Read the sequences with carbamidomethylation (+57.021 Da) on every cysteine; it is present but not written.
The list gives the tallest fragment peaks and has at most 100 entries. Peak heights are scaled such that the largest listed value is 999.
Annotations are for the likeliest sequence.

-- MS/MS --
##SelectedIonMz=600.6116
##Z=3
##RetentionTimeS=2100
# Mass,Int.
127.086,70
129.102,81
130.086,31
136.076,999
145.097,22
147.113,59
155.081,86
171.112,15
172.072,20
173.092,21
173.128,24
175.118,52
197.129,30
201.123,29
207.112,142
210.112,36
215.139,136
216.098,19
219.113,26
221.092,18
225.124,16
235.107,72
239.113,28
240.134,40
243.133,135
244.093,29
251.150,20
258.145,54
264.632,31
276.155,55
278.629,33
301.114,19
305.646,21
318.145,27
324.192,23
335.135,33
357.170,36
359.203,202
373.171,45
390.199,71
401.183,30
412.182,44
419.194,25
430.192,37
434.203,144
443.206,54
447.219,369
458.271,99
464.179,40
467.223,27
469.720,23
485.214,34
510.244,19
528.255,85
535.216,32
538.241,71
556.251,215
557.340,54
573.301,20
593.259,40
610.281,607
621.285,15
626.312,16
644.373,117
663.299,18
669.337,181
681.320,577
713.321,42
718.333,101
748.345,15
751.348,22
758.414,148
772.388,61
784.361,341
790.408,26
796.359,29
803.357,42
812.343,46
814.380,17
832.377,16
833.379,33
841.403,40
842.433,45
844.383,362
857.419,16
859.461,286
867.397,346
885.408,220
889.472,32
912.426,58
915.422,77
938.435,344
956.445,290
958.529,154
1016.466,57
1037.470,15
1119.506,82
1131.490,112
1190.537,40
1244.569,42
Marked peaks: 127.086 is a2 | 129.102 is y1-H2O | 130.086 is y1-NH3 | 136.076 is imm Y | 145.097 is TA-CO internal | 147.113 is y1 | 155.081 is b2 | 172.072 is GN internal | 173.092 is TA internal | 207.112 is AY-CO internal | 216.098 is NE-CO internal | 221.092 is GY internal | 235.107 is AY internal | 239.113 is TH internal | 244.093 is NE internal | 251.150 is HI internal | 258.145 is y2-H2O | 276.155 is y2 | 278.629 is b5++ | 301.114 is GNE internal | 305.646 is y5++ | 318.145 is b3 | 335.135 is YGN internal | 373.171 is y3-NH3 | 390.199 is y3 | 401.183 is b4-H2O | 419.194 is b4 | 430.192 is y4-NH3 | 434.203 is b8-H2O++ | 443.206 is b8++ | 447.219 is y4 | 464.179 is YGNE internal | 467.223 is THID internal | 469.720 is b9-H2O++ | 528.255 is a5 | 538.241 is b5-H2O | 556.251 is b5 | 593.259 is y5-NH3 | 610.281 is y5 | 669.337 is b6 | 681.320 is y6 | 784.361 is b7 | 814.380 is y14-H2O++ | 844.383 is y7 | 857.419 is a8 | 867.397 is b8-H2O | 885.408 is b8 | 915.422 is y8 | 938.435 is b9-H2O | 956.445 is b9 | 1016.466 is y9 | 1119.506 is b10 | 1131.490 is y10 | 1190.537 is b11 | 1244.569 is y11
Leading candidate: (+26)-AGYTHIDTAYAYGNEK 0.80; something else 0.20

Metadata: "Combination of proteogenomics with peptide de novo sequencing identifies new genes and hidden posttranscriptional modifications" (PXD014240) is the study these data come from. Derived from Sordaria macrospora. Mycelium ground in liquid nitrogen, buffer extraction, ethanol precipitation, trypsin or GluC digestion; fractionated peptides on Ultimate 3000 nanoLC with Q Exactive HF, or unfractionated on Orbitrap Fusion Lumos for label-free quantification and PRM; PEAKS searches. Sample details: strain: R19027 (wild type); genotype: wild type; genome: PRJNA391581; material: mycelium; time: 7 days; medium: BMM liquid medium; method: trypsin digestion, pH 8. Enzymatic digestion was performed using trypsin.